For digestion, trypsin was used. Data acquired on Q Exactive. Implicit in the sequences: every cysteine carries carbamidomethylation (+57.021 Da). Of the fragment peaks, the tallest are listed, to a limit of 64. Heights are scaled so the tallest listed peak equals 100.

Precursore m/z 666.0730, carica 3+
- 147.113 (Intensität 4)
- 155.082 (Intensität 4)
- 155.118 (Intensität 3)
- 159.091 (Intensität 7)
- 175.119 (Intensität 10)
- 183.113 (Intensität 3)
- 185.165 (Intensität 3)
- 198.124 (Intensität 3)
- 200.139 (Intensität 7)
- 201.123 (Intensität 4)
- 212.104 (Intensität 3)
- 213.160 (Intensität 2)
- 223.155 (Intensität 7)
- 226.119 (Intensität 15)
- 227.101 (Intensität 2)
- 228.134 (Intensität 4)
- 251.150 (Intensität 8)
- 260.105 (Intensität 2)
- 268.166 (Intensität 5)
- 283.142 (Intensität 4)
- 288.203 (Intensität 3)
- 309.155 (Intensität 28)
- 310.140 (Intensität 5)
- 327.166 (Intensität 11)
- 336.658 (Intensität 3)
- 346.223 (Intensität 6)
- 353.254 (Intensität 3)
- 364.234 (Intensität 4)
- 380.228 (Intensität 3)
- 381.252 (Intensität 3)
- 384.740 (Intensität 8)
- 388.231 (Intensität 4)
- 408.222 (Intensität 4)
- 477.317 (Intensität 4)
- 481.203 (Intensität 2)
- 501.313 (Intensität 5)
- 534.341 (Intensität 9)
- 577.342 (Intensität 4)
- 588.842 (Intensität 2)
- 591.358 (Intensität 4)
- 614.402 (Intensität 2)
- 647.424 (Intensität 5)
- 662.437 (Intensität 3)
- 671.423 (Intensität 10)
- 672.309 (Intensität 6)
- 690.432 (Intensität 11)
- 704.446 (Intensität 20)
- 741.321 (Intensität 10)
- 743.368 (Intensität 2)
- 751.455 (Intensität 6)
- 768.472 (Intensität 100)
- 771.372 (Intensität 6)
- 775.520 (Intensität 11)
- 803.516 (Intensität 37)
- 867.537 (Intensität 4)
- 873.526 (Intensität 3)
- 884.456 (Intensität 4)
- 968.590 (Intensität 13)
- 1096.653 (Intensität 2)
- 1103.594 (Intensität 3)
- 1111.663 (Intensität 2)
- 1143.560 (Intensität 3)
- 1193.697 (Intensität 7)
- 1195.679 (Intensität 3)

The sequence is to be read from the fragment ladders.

The precursor, m/z 666.0730 with charge state 3+, has neutral mass 1995.197 Da.

The y ions, taken from the C-terminus, build up from water plus a proton (19.018):
y1 175.119: +156.101 = R
y3 388.231: +213.112 = a gap, perhaps G + R, or N + V
y4 501.313: +113.082 = L/I
y5 614.402: +113.089 = L/I
y6 671.423: +57.021 = G
y7 768.472: +97.049 = P
y8 867.537: +99.065 = V
y9 968.590: +101.053 = T
y10 1096.653: +128.063 = Q
y11 1193.697: +97.044 = P
Step from the final y ion to the whole peptide (MH+): 802.51 = a gap, not read here

b series, N-terminal end first, starting from the mass of a proton (1.007):
b2 251.150: +250.143 = a gap, perhaps H + L/I
b3 364.234: +113.084 = L/I
b4 477.317: +113.083 = L/I
b5 534.341: +57.024 = G
b6 647.424: +113.083 = L/I
b7 704.446: +57.022 = G
b8 803.516: +99.070 = V

These singly charged ions give only part of the sequence: (250.143 Da)LLGLGVPQTVPGLL(213.112 Da)R. Leu and Ile weigh the same, so both are written L.

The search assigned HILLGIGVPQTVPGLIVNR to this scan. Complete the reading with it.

250.143 = HI (calculated 250.143)
213.112 = VN (calculated 213.111)
Its calculated mass is 1995.199 Da, and the precursor gives 1995.197.

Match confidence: confident
Annotation: 175.119 y1, 388.231 y3, 501.313 y4, 614.402 y5, 671.423 y6, 768.472 y7, 384.740 y7^2, 867.537 y8, 968.590 y9, 1096.653 y10, 1193.697 y11, 873.526 y17^2, 251.150 b2, 364.234 b3, 477.317 b4, 534.341 b5, 647.424 b6, 704.446 b7, 803.516 b8, 751.455 y7-NH3, 588.842 y11-NH3^2, 346.223 b3-H2O, 1111.663 b11-H2O, 223.155 a2, 775.520 a8, 155.082 internal-PG, 183.113 internal-TV-H2O, 185.165 internal-IV-CO, 198.124 internal-PQ-CO, 201.123 internal-TV, 213.160 internal-IV, 226.119 internal-PQ, 228.134 internal-GIG, 268.166 internal-PGL, 309.155 internal-PQT-H2O, 327.166 internal-PQT, 381.252 internal-PGLI